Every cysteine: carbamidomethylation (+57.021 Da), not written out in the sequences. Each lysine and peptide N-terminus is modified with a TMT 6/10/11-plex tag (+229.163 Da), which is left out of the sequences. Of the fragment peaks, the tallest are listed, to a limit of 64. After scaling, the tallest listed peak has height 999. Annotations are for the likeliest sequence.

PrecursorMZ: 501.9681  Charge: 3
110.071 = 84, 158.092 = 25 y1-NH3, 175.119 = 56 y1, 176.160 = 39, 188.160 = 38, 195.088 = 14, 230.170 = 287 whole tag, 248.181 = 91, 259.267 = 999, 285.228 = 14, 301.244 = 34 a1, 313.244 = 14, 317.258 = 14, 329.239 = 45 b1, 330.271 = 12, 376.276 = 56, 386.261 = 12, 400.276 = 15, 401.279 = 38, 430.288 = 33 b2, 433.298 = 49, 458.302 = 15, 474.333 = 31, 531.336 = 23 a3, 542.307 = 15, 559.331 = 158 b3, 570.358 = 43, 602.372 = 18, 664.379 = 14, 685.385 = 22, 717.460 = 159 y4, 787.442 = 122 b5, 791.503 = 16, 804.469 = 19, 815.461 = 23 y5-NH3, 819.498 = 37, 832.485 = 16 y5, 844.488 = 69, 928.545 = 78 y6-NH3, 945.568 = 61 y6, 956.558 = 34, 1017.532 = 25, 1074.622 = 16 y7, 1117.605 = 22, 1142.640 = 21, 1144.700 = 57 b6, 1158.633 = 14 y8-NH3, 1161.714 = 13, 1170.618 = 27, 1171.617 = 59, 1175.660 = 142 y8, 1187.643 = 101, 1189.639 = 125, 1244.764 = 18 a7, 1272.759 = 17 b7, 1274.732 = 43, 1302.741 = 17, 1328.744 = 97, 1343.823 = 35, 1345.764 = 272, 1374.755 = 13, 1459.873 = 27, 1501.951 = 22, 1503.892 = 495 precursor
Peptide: VTEIDKQGR
Match confidence: 99%
Lower-ranked matches: nothing close
Modified residues: only the fixed ones; Calculated mass: 1502.8822 Da; Precursor error: +0.2 ppm; Share of listed intensity explained: 41%; Bonds covered: 8 of 8; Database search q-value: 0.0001; Protein match: Polyribonucleotide nucleotidyltransferase (pnp, P50849); Residues: 677-685; Measured neutral mass: 1502.882 Da; Residues the ladder does not order: none

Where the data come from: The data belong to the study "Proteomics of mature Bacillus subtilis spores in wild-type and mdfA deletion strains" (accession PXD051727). Taxonomy: Bacillus subtilis PY79. Experimental condition: strain: PY79; material: mature spores; extract: high pH reversed-phase peptide fraction; fraction: 5. Proteolytic enzyme: trypsin. Spectrometer: Orbitrap Fusion.